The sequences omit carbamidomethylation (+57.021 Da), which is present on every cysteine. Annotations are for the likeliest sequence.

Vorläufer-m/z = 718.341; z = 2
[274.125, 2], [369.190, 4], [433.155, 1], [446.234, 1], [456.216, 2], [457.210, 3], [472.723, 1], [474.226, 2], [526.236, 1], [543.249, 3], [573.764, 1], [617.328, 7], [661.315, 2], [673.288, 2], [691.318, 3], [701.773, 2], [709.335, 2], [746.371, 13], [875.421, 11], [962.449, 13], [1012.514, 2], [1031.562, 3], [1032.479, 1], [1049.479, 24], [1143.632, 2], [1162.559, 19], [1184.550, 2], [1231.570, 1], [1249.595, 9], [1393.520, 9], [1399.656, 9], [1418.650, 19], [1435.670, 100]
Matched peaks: p = 1435.670 | y10 = 1049.479 | y11 = 1162.559 | y9 = 962.449 | y7 = 746.371 | y8 = 875.421 | y12 = 1249.595 | y6 = 617.328 | b3-H2O = 369.190 | b5-H2O = 543.249 | b4 = 474.226 | b4-H2O = 456.216 | p-H2O++ = 709.335 | y12-H2O = 1231.570 | internal SSEE = 433.155 | y9-H2O++ = 472.723 | a4 = 446.234
Potential peptides:
1. WSISSEETNGAVR | 99%
Mods: none | Molecular formula: C60H94N18O23 | Intensity explained: 77% | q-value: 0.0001 | Source protein: Glycosyl hydrolase (PDIGIT_LOCUS12179, A0A9W4UN60) | Order not shown by the fragments: T8-R13

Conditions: Source organism: Periconia digitata. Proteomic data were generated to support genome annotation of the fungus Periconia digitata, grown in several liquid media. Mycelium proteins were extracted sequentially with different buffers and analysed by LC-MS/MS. The sample: strain: Y3 (CNCM I-4278); material: mycelium. Protease for the digest: trypsin. These spectra were measured on timsTOF Pro.